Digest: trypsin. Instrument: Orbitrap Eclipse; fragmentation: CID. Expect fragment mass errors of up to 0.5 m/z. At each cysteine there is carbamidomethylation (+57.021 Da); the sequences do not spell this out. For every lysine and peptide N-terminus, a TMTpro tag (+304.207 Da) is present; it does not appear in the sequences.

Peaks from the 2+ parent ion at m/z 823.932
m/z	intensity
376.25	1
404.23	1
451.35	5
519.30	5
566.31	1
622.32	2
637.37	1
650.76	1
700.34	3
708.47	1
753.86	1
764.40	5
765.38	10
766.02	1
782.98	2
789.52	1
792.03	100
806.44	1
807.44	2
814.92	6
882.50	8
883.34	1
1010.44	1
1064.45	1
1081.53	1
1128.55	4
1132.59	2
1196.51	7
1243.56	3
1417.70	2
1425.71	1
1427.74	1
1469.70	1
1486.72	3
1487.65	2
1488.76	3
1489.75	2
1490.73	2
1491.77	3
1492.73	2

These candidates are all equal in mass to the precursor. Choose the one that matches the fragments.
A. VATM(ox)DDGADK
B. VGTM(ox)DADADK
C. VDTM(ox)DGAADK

Pick C, VDTM(ox)DGAADK. The matched b and y ions number 9 for A, 9 for B and 14 for C.

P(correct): 99%
Explained peaks:
m/z 765.38: y5
m/z 882.50: b5
m/z 1196.51: b9
m/z 814.92: parent-H2O++
m/z 519.30: b2
m/z 451.35: y1
m/z 1128.55: y8
m/z 1243.56: y9
m/z 1081.53: b8
m/z 637.37: y3
m/z 566.31: y2
m/z 883.34: b5 iso1